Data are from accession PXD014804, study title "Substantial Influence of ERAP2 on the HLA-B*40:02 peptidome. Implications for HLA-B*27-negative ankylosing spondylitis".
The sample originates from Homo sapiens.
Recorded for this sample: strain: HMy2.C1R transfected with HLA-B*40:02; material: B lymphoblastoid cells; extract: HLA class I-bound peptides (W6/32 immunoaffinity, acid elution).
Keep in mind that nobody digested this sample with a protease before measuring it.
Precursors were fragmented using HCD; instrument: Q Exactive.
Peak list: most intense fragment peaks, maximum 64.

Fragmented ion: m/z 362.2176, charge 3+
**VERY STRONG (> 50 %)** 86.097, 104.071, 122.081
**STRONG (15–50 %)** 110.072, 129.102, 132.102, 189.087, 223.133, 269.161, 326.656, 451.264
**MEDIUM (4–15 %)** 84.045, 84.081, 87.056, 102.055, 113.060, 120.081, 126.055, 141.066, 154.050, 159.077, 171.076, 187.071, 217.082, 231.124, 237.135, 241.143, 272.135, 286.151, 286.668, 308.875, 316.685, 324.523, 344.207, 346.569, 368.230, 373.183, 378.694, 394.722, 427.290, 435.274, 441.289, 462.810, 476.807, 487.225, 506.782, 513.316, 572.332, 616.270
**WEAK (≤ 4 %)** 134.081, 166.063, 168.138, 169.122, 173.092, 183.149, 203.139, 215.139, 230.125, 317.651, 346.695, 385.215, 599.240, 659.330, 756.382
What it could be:
  RDLKHFRI (confidence 95%)
PTMs: none
Theoretical neutral mass: 1083.6301 Da
Error: +0.8 ppm
Backbone bonds with an ion: 5 of 7
Protein: U3 small nucleolar RNA-associated protein 15 homolog (UTP15, Q8TED0)
Position in protein: 366-373
Species: Homo sapiens
Observed mass: 1083.631 Da
Residues the ladder does not order: R1-D2, F6-R7
Annotation: 132.102 [y1], 435.274 [y3], 572.332 [y4], 286.668 [y4^2+], 272.135 [b2], 385.215 [b3], 513.316 [b4], 316.685 [b5-H2O^2+], 84.081 [K-NH3 immonium], 86.097 [L/I immonium], 110.072 [H immonium], 120.081 [F immonium]